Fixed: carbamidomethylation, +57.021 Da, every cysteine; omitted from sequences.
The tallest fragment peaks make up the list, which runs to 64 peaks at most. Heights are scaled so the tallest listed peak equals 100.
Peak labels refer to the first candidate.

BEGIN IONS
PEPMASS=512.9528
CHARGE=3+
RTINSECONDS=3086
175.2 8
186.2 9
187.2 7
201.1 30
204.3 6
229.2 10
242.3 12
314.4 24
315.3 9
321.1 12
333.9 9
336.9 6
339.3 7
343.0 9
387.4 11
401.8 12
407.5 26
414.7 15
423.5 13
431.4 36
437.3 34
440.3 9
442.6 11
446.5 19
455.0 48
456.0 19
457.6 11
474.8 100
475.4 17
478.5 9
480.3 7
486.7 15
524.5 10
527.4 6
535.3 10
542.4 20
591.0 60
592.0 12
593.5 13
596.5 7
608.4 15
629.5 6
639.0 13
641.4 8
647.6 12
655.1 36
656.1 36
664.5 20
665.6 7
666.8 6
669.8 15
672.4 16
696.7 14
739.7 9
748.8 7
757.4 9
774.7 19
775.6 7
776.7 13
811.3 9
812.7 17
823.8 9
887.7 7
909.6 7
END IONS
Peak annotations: y3 = 407.5 | y3++ = 204.3 | y4 = 535.3 | y5 = 664.5 | y7++ = 455.0 | y10++ = 591.0 | y11++ = 655.1 | y12+++ = 474.8 | b2 = 229.2 | b5 = 542.4 | b6 = 629.5 | y2-H2O = 242.3 | b3-H2O = 339.3 | b5-H2O = 524.5 | a2 = 201.1 | b8++ or y11+++ = 437.3 | y5 13C = 665.6
Possible peptides:
* DLKGKSPFEQFLK | 0.99
Molecular formula: C72H113N17O20; Monoisotopic mass: 1535.8348 Da; Bond coverage: 8 of 12; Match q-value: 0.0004; Measured neutral mass: 1535.837 Da; Order not shown by the fragments: G4-K5, P7-F8, F11-K13

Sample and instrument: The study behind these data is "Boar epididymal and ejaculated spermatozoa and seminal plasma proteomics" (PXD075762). Biological source: Sus scrofa domesticus. Sample conditions: strain: Pietrain; material: epididymal spermatozoa; health: mature fertile; fraction: gel band 16; extract: SDS extraction, SDS-PAGE in-gel tryptic digest. Digestion of the proteins employed trypsin. The instrument was LTQ Orbitrap Velos, and the fragmentation method was CID. Fragment m/z values are accurate only to about 0.5.